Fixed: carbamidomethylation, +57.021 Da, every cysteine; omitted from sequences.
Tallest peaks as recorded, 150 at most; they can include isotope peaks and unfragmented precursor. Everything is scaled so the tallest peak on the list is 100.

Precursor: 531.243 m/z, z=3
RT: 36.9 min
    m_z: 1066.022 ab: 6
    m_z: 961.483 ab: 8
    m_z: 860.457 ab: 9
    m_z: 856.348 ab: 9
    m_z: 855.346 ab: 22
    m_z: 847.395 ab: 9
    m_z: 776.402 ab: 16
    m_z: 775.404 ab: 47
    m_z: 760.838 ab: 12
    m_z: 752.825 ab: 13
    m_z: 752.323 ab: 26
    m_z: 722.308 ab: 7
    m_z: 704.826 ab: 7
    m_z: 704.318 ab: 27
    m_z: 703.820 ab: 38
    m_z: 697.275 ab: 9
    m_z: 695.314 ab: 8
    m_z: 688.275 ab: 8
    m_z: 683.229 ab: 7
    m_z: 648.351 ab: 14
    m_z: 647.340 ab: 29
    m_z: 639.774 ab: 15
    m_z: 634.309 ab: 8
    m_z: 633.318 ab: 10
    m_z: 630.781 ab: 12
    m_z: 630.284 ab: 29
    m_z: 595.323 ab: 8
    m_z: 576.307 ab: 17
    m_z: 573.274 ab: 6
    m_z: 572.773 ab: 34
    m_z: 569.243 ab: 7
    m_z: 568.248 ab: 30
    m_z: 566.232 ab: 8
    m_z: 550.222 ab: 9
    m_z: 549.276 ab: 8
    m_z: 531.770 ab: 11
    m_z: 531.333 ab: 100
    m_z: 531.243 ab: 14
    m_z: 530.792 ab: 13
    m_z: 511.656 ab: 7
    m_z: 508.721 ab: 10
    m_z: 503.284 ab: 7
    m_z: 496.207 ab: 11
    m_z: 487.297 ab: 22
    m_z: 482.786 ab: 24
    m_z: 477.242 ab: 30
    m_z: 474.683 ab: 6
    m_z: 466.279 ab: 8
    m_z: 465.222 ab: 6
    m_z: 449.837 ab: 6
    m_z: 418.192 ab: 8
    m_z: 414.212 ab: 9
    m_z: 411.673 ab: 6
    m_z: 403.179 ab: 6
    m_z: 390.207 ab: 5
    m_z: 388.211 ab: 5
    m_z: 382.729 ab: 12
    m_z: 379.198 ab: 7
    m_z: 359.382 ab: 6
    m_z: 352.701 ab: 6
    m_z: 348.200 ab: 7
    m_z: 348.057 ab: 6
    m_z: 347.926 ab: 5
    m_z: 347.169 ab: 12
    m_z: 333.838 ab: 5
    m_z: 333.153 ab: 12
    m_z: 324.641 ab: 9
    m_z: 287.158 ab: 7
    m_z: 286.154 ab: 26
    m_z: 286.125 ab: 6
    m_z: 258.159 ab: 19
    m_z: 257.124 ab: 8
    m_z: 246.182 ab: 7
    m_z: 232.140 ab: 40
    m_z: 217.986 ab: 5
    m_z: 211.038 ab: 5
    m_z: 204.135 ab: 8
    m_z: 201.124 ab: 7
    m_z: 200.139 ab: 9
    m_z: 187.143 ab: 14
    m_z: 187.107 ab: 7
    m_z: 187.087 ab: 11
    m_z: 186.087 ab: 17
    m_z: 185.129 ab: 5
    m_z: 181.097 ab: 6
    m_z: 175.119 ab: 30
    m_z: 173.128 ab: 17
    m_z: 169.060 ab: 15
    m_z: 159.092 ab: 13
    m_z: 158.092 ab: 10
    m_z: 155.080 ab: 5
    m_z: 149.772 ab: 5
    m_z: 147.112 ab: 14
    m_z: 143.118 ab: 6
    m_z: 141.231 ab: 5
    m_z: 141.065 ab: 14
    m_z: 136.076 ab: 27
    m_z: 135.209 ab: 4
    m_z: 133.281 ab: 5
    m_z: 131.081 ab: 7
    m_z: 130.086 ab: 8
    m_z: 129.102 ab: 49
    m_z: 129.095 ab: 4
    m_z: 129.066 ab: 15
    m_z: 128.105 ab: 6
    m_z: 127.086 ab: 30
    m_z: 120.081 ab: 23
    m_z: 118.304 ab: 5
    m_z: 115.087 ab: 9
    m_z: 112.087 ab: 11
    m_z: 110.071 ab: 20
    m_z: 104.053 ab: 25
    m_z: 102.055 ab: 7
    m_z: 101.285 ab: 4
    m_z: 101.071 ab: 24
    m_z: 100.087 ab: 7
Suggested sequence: ANFN(deam)DRYDEYRK [secure, 99%]
Mods: deamidation on N4 | Elemental formula: C69H98N20O24 | Share of listed intensity explained: 29% | Bonds covered: 7 of 11 | Measured neutral mass: 1590.707 Da | Residues whose order the peaks leave open: D5-D8, Y10-R11
Assigned peaks:
147.11 y1
466.28 y3
595.32 y4
572.77 y8 2+
630.28 y9 2+
703.82 y10 2+
760.84 y11 2+
186.09 b2
333.15 b3
129.10 y1-H2O
130.09 y1-NH3
347.17 y5-NH3 2+
695.31 y10-NH3 2+
752.32 y11-NH3 2+
169.06 b2-NH3
158.09 a2
531.24 precursor 3+
550.22 N(deam)DRY internal
102.06 imm. E
112.09 imm. R-NH3
120.08 imm. F
136.08 imm. Y
573.27 y8 2+ isotope
630.78 y9 2+ isotope
704.32 y10 2+ isotope
704.83 y10 2+ 2nd isotope
752.83 y11-NH3 2+ isotope

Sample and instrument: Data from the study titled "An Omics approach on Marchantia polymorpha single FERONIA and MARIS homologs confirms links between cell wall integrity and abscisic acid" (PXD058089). Sample from Marchantia polymorpha. Recorded for this sample: run type: fraction series; material: thallus with rhizoids; pooled conditions: Tak-1, Tak-2, Mpfer-1, Mpmri-1; extract: strong cation exchange fractionation; fraction: SCX fraction 8. Protease for the digest: trypsin. MS/MS on Q Exactive Plus, fragmentation by HCD.